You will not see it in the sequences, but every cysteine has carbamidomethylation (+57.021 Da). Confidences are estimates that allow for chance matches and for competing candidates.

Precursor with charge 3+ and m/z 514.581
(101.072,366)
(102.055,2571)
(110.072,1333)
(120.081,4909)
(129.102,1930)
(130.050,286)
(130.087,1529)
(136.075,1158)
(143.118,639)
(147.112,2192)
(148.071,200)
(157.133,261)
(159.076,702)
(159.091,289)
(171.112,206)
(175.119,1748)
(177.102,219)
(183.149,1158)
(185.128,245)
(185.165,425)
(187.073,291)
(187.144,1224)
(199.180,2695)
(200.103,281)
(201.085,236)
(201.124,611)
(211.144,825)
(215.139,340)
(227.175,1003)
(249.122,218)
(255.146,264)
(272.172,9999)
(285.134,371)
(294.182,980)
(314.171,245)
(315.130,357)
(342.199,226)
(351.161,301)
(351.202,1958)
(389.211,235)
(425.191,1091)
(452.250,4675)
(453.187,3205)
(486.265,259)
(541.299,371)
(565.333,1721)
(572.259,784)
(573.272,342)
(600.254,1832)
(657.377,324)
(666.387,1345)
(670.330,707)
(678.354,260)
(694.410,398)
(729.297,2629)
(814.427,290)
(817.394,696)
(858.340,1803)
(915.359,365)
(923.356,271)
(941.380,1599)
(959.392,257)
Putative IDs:
#1 EGFHFEETLTGFK [firm]
Chemical formula: C72H100N16O22; Calculated monoisotopic mass: 1540.7198 Da; Explained intensity: 54%; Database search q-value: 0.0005; Order not fixed by the main ion series: E1-G2, F3-E7
What each peak is:
ion	m/z
a1	102.06
immonium H	110.07
immonium F	120.08
y1-H2O	129.10
y1-NH3	130.09
y1	147.11
a2	159.08
b2	187.07
internal TL-CO	187.14
internal TL	215.14
internal FH	285.13
y2	294.18
y3	351.20
y7-H2O++	389.21
y4	452.25
b4-H2O	453.19
y5	565.33
b5-H2O	600.25
y6	666.39
b6-H2O	729.30
b7-H2O	858.34
b8-H2O	959.39

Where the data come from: This sample is of Homo sapiens origin. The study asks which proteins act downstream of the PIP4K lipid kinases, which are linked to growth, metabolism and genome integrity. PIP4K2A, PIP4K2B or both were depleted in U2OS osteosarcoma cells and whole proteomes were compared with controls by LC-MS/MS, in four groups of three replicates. Sample conditions: strain: U2OS; material: cells. Proteolytic enzyme: trypsin. Data were collected on Q Exactive.